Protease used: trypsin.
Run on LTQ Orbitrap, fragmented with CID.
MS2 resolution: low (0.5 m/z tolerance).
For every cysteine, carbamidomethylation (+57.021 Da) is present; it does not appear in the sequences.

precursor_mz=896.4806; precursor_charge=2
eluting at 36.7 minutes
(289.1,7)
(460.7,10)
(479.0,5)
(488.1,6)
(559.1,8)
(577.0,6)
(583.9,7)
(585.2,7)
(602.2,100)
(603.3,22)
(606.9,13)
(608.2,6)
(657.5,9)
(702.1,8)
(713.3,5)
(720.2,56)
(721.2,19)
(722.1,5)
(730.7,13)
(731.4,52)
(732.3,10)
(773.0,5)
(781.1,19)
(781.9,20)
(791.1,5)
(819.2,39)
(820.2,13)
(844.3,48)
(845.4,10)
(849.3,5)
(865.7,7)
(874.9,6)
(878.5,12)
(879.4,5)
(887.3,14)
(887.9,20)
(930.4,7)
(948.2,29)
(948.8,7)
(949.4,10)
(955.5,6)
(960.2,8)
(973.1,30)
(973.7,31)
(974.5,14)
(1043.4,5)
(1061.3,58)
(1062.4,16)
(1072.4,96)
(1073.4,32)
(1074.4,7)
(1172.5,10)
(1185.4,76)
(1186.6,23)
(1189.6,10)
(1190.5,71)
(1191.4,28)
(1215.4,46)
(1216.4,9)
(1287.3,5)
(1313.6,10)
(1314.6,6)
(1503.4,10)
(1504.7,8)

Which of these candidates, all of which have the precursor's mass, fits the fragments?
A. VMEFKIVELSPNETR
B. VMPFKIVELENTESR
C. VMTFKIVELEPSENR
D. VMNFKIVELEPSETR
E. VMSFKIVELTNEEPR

It is C, VMTFKIVELEPSENR. In terms of matched b and y ions, the counts are 1 for A, 4 for B, 20 for C, 5 for D and 1 for E.

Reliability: secure
Matched peaks:
289.1 y2+
602.2 y5+
844.3 y7+
973.1 y8+
1072.4 y9+
1185.4 y10+
1313.6 y11+
657.5 y11++
730.7 y12++
781.1 y13++
479.0 b4+
606.9 b5+
720.2 b6+
819.2 b7+
948.2 b8+
1061.3 b9+
1190.5 b10+
1287.3 b11+
1503.4 b13+
488.1 y4-NH3+
585.2 y5-NH3+
713.3 y6-H2O+
955.5 y8-H2O+
702.1 b6-H2O+
930.4 b8-H2O+
1043.4 b9-H2O+
1172.5 b10-H2O+
887.3 parent-H2O++
603.3 y5+ isotope
721.2 b6+ isotope
820.2 b7+ isotope
845.4 y7+ isotope
1062.4 b9+ isotope
1073.4 y9+ isotope
1186.6 y10+ isotope
1191.4 b10+ isotope
1314.6 y11+ isotope